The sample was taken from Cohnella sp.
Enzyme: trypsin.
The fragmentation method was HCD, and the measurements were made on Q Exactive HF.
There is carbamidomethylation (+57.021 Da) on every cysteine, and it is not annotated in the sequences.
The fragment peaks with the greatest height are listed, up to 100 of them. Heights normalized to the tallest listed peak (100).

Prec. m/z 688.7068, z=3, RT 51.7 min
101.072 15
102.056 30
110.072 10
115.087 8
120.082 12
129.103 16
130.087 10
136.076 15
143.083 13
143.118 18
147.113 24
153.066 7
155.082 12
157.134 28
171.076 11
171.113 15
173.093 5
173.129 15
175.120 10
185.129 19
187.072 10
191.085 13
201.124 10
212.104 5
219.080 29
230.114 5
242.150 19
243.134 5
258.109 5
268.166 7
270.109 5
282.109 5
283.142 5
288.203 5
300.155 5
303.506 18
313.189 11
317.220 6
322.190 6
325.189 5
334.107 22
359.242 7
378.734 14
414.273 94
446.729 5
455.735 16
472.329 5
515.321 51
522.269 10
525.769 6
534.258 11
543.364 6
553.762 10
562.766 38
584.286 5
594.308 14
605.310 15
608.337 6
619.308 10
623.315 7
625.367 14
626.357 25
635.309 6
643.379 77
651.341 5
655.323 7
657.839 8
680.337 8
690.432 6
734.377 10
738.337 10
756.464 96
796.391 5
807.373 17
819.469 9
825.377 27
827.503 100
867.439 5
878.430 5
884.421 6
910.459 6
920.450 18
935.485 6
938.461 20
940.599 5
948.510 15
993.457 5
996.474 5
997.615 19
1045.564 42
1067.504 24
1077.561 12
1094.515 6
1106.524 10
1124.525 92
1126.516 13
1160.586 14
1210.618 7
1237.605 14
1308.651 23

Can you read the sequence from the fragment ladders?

Taking the precursor at m/z 688.7068 with its charge of 3+, we get a neutral mass of 2063.099 Da.

y ions: C-terminus first, starting mass water plus a proton (19.018):
y1 147.113: +128.095 = K
y3 317.220: +170.107 = possibly A + V, or G + L/I (order not shown)
y4 414.273: +97.053 = P
y5 515.321: +101.048 = T
y6 643.379: +128.058 = Q
y7 756.464: +113.085 = L/I
y8 827.503: +71.039 = A
y10 997.615: +170.112 = possibly A + V, or G + L/I (order not shown)
MH+ minus the last y ion: 1066.49 = a gap that this step does not resolve

b series, reading in from the N-terminus, initial value a proton (1.007):
b2 143.083: +142.076 = possibly A + A
b? 522.269: +379.186 = a gap that this step does not resolve
b? 623.315: +101.046 = T
b? 738.337: +115.022 = D
b? 825.377: +87.040 = S
b? 938.461: +113.084 = L/I
b? 1067.504: +129.043 = E
b? 1124.525: +57.021 = G
b? 1237.605: +113.080 = L/I
b? 1308.651: +71.046 = A

So far the sequence reads (142.076 Da)(379.186 Da)TDSLEGLALQTP(170.107 Da)K, with masses in place of the unread parts. L stands for leucine or isoleucine, which have the same mass.

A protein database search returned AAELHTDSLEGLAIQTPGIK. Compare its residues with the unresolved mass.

Gap 142.076 -> AA (142.074)
Gap 379.186 -> ELH (379.186)
Gap 170.107 -> GI (170.106)
Peptide mass: 2063.090 Da (calculated).

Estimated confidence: 0.99
Fragment assignments:
* 827.503 = y8
* 756.464 = y7
* 414.273 = y4
* 1124.525 = b11
* 643.379 = y6
* 515.321 = y5
* 562.766 = b11²⁺
* 102.056 = immonium E
* 157.134 = int. LA-CO
* 825.377 = b8
* 626.357 = y6-NH3
* 147.113 = y1
* 1067.504 = b10
* 1308.651 = b13
* 938.461 = b9
* 185.129 = int. LA
* 997.615 = y10
* 242.150 = int. IQ
* 143.118 = int. GL-CO
* 920.450 = b9-H2O
* 807.373 = b8-H2O
* 129.103 = y1-H2O
* 171.113 = int. GL
* 101.072 = immonium Q
* 173.129 = int. SL-CO
* 605.310 = b6-H2O
* 625.367 = y6-H2O
* 378.734 = y7²⁺
* 1237.605 = b12
* 143.083 = b2
* 155.082 = int. PG
* 313.189 = y6-H2O²⁺
* 534.258 = b10²⁺
* 201.124 = int. SL
* 110.072 = immonium H
* 619.308 = b12²⁺
* 187.072 = int. EG
* 553.762 = b11-H2O²⁺
* 738.337 = b7
* 1106.524 = b11-H2O
* 130.087 = y1-NH3
* 522.269 = b5
* 115.087 = a2
* 268.166 = int. PGI
* 623.315 = b6
* 317.220 = y3
* 322.190 = y6²⁺
* 300.155 = int. LEG
* 230.114 = int. QT
* 212.104 = int. QT-H2O
* 243.134 = int. EL